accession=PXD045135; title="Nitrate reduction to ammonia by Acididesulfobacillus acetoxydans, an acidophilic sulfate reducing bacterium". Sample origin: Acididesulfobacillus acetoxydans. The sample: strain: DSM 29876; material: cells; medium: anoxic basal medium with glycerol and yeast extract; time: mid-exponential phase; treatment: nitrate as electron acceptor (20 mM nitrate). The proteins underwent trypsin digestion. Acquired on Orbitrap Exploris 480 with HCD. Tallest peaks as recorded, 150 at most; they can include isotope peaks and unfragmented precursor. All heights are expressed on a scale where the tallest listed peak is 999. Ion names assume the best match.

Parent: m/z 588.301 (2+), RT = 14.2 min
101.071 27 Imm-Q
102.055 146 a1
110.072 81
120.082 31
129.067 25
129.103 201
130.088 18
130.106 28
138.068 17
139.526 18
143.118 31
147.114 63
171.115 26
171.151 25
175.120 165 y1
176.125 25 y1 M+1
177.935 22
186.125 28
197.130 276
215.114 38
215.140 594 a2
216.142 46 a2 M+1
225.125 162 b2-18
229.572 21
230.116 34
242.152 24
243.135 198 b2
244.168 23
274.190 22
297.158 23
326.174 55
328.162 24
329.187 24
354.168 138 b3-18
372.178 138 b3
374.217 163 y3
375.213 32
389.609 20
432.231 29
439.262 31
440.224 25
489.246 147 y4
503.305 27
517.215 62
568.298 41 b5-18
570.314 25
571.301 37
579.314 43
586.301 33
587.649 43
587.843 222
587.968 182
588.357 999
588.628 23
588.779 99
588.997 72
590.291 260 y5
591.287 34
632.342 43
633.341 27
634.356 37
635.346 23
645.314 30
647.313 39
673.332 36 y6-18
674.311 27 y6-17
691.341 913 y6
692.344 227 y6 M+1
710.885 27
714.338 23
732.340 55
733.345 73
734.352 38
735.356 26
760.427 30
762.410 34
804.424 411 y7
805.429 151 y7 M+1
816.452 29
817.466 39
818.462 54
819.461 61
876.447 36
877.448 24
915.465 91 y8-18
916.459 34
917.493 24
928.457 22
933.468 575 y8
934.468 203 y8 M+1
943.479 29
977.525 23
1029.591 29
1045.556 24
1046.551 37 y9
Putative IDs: {"EIEITTDAQR": 0.99}
Elemental formula: C48H82N14O20; Bonds covered: 8 of 9; Organism: Acididesulfobacillus acetoxydans